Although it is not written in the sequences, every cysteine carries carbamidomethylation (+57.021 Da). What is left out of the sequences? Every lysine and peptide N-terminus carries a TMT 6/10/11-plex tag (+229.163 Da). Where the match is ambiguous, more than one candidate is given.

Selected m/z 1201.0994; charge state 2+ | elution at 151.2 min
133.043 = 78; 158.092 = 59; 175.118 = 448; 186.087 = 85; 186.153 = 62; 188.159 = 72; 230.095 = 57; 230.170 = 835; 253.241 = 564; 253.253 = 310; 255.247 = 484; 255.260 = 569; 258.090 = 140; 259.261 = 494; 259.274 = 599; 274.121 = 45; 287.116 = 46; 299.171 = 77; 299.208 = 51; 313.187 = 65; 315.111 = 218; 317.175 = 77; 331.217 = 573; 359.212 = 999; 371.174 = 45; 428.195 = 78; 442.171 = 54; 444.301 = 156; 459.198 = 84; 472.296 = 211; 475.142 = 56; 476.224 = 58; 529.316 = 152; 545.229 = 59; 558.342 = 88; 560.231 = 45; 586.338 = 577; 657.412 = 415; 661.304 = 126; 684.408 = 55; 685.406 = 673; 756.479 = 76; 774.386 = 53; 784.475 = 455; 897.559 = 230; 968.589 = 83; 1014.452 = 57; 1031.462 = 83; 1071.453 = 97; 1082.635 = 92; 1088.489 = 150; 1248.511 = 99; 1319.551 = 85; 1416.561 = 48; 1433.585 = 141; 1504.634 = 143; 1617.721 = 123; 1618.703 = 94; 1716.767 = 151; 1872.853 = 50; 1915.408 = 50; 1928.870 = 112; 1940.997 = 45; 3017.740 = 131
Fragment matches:
175.12: y1
476.22: y3
661.30: y5
774.39: y6
1031.46: y8
1088.49: y9
1248.51: y10
1319.55: y11
1433.59: y12
1504.63: y13
1617.72: y14
1716.77: y15
1872.85: y17
359.21: b1
472.30: b2
529.32: b3
586.34: b4
685.41: b5
784.48: b6
897.56: b7
968.59: b8
1082.64: b9
158.09: y1-NH3
459.20: y3-NH3
1014.45: y8-NH3
1071.45: y9-NH3
1416.56: y12-NH3
331.22: a1
444.30: a2
558.34: a4
657.41: a5
756.48: a6
186.09: AN internal
230.10: PC-CO internal
258.09: PC internal
274.12: CI internal
299.17: LAN internal
313.19: GGVV internal
315.11: CGP internal
371.17: PCI internal
428.20: GPCI internal
475.14: CGPC internal
133.04: imm. C(cam)
230.17: intact tag
Possible sequences:
1) EIGGVVLANACGPCIGQWDR - 0.99
Calculated mass: 2400.1881 Da
Intensity explained: 68%
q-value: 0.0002
From protein: Aconitate hydratase, mitochondrial (MGAL_10B008954, A0A8B6CGZ3)
Taxon: Mytilus galloprovincialis
Precursor neutral mass: 2400.184 Da

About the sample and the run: The biological material was derived from Mytilus galloprovincialis. Protease: trypsin. Spectra were acquired on LTQ Orbitrap Elite.